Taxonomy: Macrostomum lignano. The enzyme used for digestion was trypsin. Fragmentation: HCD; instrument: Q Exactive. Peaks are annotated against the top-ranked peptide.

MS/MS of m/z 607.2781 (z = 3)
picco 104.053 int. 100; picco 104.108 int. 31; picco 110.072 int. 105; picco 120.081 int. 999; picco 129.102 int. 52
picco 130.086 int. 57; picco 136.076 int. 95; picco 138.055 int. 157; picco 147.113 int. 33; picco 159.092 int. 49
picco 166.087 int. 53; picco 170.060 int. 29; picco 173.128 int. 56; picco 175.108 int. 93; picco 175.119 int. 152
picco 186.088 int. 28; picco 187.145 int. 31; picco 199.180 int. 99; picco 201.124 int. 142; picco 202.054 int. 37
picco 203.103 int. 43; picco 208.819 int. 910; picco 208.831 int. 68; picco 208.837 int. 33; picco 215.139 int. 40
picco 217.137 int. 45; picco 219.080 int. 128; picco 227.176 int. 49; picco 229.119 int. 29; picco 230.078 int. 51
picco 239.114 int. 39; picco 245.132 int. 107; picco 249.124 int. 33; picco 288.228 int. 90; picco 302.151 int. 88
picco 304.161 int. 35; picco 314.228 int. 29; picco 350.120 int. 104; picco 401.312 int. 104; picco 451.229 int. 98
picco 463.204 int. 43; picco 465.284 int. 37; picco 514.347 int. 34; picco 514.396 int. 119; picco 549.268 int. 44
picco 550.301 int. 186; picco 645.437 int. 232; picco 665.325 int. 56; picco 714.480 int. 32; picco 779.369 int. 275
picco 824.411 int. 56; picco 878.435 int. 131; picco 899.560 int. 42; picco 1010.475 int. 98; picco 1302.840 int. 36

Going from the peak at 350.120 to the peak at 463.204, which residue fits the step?
The residue mass of leucine or isoleucine (L/I) is 113.084, which matches the gap of 113.084.

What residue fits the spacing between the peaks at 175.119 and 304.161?
The residue matching the gap of 129.042 is glutamate (E), residue mass 129.043.

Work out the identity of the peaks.
  120.081 imm F
  779.369 y6+
  550.301 y4+
  175.119 y1+
  878.435 y7+
  219.080 b2+
  350.120 b3+
  104.053 imm M
  451.229 y3+
  665.325 y5+
  463.204 b4+
  304.161 y2+

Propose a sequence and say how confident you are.
  AM(+15.99)MIMNSFVNDVFER 0.98

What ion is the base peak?
m/z 120.081 corresponds to imm F, i.e. the immonium ion of phenylalanine.